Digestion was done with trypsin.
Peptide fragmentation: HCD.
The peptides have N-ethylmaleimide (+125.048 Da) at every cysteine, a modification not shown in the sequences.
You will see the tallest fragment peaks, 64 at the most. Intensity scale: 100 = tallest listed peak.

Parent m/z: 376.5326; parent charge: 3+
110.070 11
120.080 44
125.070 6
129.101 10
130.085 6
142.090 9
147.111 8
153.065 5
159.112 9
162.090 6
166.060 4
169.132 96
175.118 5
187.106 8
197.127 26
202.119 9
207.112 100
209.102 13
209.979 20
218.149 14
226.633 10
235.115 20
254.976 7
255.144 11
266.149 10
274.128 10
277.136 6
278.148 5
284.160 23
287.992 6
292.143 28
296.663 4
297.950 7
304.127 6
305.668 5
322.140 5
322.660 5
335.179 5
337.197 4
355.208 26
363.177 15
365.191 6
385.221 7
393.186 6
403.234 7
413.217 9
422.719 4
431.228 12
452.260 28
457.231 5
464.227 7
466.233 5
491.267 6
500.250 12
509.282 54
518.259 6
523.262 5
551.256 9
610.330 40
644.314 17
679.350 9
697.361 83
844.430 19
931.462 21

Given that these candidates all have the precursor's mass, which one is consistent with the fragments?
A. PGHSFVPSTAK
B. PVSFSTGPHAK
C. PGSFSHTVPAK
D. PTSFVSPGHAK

Final answer: B, PVSFSTGPHAK. Ion matches (b and y): 3 for A, 18 for B, 2 for C and 5 for D.

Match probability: 99%
What each peak is:
ion	m/z
imm. H	110.070
imm. F	120.080
y1-H2O	129.101
y1-NH3	130.085
y1	147.111
VS-CO internal	159.112
a2	169.132
VS internal	187.106
b2	197.127
HA internal	209.102
y2	218.149
y4^2	226.633
y5^2	255.144
b3-H2O	266.149
b3	284.160
y6-H2O^2	296.663
SFS-H2O internal	304.127
y6^2	305.668
SFS internal	322.140
y3-H2O	337.197
y3	355.208
GPHA internal	363.177
TGPH internal	393.186
a4	403.234
b4-H2O	413.217
y8^2	422.719
b4	431.228
y4	452.260
y9-H2O^2	457.231
y9^2	466.233
b5-H2O	500.250
y5	509.282
b5	518.259
y6	610.330
y7-H2O	679.350
y7	697.361
y8	844.430
y9	931.462